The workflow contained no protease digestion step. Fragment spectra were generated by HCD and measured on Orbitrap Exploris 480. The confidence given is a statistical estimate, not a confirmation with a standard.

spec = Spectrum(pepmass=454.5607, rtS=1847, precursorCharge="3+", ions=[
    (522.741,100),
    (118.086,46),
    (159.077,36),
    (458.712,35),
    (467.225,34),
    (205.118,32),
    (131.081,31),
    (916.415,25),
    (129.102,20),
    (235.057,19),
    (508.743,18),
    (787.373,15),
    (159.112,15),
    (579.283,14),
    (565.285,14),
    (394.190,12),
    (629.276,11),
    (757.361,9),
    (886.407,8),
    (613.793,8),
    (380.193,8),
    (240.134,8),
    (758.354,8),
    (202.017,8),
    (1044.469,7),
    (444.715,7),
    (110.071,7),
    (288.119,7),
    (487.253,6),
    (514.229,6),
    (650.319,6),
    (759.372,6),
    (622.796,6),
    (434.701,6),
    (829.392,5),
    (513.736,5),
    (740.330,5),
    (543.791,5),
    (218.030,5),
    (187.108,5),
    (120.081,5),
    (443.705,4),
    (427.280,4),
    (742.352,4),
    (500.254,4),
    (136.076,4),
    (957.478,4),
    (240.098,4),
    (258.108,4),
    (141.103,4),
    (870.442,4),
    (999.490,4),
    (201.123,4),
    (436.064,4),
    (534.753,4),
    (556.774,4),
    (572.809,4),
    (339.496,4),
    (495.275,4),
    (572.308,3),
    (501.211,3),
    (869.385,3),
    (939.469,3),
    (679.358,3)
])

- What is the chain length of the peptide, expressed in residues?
  Residue count: 12.

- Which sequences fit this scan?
  SAEKAYHEQLSV
Estimated confidence: 0.99
Next best: nothing close

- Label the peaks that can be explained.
  110.071 -> Imm-H | 118.086 -> y1 | 131.081 -> a2 | 136.076 -> Imm-Y | 159.077 -> b2 | 187.108 -> y2-18 | 201.123 -> int(LS) | 205.118 -> y2 | 240.098 -> int(EQ-18) | 258.108 -> int(EQ) | 288.119 -> b3 | 394.190 -> b7^2 | 458.712 -> b8^2 | 487.253 -> b5 | 501.211 -> int(AYHE) | 513.736 -> b9-18^2 | 514.229 -> b9-17^2 | 522.741 -> b9^2 | 579.283 -> b10^2 | 613.793 -> b11-18^2 | 622.796 -> b11^2 | 650.319 -> b6 | 787.373 -> b7 | 916.415 -> b8 | 1044.469 -> b9

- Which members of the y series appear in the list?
  y1 and y2.

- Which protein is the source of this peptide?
  Tubulin alpha-1A chain (TUBA1A, Q71U36, Homo sapiens), residues 277 to 288 (other genes whose proteins hold it: 5).

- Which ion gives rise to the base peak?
  m/z 522.741 is b9^2: the first 9 residues (SAEKAYHEQ), charge 2+.